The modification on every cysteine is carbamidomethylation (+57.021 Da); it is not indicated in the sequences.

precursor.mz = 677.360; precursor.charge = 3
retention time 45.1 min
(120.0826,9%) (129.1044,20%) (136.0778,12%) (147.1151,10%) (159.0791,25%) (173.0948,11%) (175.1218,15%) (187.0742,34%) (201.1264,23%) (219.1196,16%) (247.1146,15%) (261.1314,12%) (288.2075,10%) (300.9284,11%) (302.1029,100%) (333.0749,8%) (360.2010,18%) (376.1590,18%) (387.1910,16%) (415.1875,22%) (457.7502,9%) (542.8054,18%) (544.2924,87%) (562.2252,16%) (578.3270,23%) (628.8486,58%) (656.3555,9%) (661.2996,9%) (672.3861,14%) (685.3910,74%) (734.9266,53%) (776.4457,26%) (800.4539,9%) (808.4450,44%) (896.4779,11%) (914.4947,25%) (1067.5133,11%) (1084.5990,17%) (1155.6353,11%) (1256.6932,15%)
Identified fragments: 175.1218 -> y1 | 544.2924 -> y5 | 672.3861 -> y6 | 800.4539 -> y7 | 914.4947 -> y8 | 457.7502 -> y8^2+ | 1084.5990 -> y10 | 542.8054 -> y10^2+ | 1155.6353 -> y11 | 578.3270 -> y11^2+ | 1256.6932 -> y12 | 628.8486 -> y12^2+ | 685.3910 -> y13^2+ | 734.9266 -> y14^2+ | 808.4450 -> y15^2+ | 187.0742 -> b2 | 302.1029 -> b3 | 415.1875 -> b4 | 562.2252 -> b5 | 661.2996 -> b6 | 896.4779 -> y8-H2O | 776.4457 -> y15-CH4SO^2+ | 159.0791 -> a2 | 387.1910 -> a4 | 173.0948 -> int TA | 219.1196 -> int M(+15.99)V-CO | 247.1146 -> int M(+15.99)V | 261.1314 -> int IM(+15.99) | 360.2010 -> int IM(+15.99)V | 376.1590 -> int DIM(+15.99)
Top hit: DADIM(+15.99)VITAGINQKPGQSR
Probability: 0.99
PTMs: oxidation on M5
Calculated monoisotopic mass: 2029.0262 Da
Source protein: L-lactate dehydrogenase (lctE, A0A1D2KFU4)
Position in protein: 73-91
Precursor neutral mass: 2029.058 Da

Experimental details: Sample conditions: material: bacterial cells; medium: meat simulation medium; time: exponential growth phase. The digestion used trypsin. Run on Q Exactive HF-X, fragmented with HCD.